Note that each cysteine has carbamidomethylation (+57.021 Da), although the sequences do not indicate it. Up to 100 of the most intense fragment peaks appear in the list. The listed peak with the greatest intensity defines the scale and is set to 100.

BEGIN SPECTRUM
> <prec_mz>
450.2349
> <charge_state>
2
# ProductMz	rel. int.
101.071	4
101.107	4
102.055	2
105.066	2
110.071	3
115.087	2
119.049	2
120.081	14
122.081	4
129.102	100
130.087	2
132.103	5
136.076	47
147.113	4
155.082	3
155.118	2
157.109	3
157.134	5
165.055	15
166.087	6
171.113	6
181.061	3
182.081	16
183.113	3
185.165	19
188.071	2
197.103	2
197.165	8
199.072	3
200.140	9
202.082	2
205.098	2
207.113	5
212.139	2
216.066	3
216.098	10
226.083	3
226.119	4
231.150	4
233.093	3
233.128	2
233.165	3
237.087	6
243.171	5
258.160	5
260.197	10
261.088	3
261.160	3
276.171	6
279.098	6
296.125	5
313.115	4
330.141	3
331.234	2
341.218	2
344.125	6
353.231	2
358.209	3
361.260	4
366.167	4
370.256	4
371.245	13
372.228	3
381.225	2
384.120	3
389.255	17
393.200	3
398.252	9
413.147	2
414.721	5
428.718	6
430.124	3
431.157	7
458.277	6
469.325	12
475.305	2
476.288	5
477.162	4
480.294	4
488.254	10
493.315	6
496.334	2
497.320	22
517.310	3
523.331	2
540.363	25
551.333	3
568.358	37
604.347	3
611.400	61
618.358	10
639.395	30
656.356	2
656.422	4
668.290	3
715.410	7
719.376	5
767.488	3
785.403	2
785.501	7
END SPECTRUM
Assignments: 182.08 = y1 +Y, 296.13 = y2 +N, 276.17 = b2 +KF, 389.26 = b3 +I, 476.29 = b4 +S, 604.35 = b5 +Q, 279.10 = y2-NH3, 258.16 = b2-H2O, 371.25 = b3-H2O, 372.23 = b3-NH3, 458.28 = b4-H2O, 101.11 = a1, 361.26 = a3, 101.07 = immonium Q, 120.08 = immonium F, 136.08 = immonium Y
Best hit: KFISQNY (highly likely)
PTMs: none; Formula: C42H62N10O12; Monoisotopic mass: 898.4549 Da; Backbone bonds with an ion: 5 of 6; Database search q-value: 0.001; Order not fixed by the main ion series: K1-F2

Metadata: Taxon: Caenorhabditis elegans. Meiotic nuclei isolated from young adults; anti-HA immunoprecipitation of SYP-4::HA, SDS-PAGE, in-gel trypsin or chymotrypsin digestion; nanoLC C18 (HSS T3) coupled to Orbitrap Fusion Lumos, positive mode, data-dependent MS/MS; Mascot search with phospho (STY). The sample: strain: syp-4::ha(ie29); gfp::cosa-1(meIs8); genotype: HA-tagged SYP-4, GFP-tagged COSA-1; material: meiotic nuclei from germline; time: young adult (48 hours after L1); medium: peptone-enriched nematode growth medium with E. coli OP50; treatment: bait: anti-HA antibody (SYP-4::HA); extract: anti-HA immunoprecipitation, in-gel digestion. Protease for the digest: chymotrypsin.